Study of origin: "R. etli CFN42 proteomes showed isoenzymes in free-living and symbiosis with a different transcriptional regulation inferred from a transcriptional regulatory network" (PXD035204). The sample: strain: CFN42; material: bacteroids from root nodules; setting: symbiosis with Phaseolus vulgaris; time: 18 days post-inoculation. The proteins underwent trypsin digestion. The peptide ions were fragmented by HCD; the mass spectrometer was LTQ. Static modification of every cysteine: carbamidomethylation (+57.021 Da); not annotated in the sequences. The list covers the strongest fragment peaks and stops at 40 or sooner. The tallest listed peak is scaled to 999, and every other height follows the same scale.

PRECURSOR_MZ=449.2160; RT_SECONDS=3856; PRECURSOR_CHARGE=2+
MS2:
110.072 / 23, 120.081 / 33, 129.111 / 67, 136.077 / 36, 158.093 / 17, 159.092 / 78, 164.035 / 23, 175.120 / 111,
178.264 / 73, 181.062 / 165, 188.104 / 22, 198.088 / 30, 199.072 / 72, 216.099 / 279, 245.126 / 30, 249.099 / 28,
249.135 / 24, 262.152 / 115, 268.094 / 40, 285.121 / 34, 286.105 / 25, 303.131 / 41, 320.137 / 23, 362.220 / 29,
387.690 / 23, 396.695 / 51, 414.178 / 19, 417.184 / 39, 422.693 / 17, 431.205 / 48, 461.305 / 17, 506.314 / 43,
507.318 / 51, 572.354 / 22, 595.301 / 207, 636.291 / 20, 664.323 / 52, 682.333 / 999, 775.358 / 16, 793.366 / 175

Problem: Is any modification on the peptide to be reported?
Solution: No.

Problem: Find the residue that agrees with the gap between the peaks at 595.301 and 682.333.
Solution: The match is serine (S): gap 87.032, residue mass 87.032.

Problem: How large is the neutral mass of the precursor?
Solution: (m/z − 1.00728) × 2 = 896.417 Da.

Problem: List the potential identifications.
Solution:
1. SQSFWSR: high, 95%

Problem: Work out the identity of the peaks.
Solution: 175.120 is y1; 262.152 is y2; 595.301 is y4; 682.333 is y5; 216.099 is b2; 303.131 is b3; 158.093 is y1-NH3; 245.126 is y2-NH3; 431.205 is y3-NH3; 664.323 is y5-H2O; 793.366 is y6-NH3; 396.695 is y6-H2O^2+; 198.088 is b2-H2O; 199.072 is b2-NH3; 285.121 is b3-H2O; 286.105 is b3-NH3; 188.104 is a2; 120.081 is Imm-F; 159.092 is Imm-W

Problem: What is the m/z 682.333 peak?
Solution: What appears at m/z 682.333 is y5, namely the last 5 residues (SFWSR), charge 1+.

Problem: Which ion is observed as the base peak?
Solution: The identity of the m/z 682.333 peak is y5: the last 5 residues (SFWSR), charge 1+.

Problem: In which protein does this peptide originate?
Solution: Hemolysin protein (RHE_CH00373, Q2KD91), residues 34 to 40.